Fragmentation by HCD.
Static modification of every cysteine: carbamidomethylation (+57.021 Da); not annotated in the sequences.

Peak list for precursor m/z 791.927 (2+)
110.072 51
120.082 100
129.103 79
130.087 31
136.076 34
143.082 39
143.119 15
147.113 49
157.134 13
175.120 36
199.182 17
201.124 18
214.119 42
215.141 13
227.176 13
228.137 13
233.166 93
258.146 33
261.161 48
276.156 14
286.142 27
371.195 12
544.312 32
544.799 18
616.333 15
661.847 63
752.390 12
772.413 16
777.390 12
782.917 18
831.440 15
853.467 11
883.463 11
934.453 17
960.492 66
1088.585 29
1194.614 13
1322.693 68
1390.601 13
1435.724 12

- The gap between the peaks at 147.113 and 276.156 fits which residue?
  The separation is 129.043, consistent with glutamate (E) at residue mass 129.043.

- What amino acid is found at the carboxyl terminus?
  Lysine, symbol K.

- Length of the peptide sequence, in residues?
  The peptide is 13 residues long.

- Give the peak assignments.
  147.113 (y1), 276.156 (y2), 831.440 (y7), 960.492 (y8), 1088.585 (y9), 544.799 (y9 2+), 1322.693 (y11), 661.847 (y11 2+), 261.161 (b2), 752.390 (b6), 1194.614 (b10), 129.103 (y1-H2O), 130.087 (y1-NH3), 258.146 (y2-H2O), 233.166 (a2), 782.917 (precursor-H2O 2+), 201.124 (internal-IS), 120.082 (imm. F)

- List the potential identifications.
  FISFKEELAEIEK
Probability correct: 99%
Close rivals: n/a

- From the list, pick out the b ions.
  b2, b6 and b10.